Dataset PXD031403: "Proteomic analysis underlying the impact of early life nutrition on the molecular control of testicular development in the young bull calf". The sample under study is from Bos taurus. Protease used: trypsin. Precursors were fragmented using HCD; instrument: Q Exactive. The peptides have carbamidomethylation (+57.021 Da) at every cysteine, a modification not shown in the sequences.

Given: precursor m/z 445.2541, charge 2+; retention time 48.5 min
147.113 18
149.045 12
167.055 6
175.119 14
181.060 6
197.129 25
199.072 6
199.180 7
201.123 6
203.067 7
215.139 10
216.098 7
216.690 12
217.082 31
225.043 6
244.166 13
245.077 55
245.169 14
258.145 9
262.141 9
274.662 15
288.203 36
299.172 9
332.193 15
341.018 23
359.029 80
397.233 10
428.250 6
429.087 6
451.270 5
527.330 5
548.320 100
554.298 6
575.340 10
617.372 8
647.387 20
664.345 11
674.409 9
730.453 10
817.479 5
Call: TNVDSLLK, probability 90%
Cleavages seen: 3 of 7
Protein: E3 ubiquitin-protein ligase RNF213 (LOC509283, A0A3Q1LV49)
Species: Bos taurus
Order taken from the database: T1-N2, D4-L7
Matched peaks: {"y1": 147.113, "y5": 575.340, "y6": 674.409, "b2": 216.098, "b2-NH3": 199.072}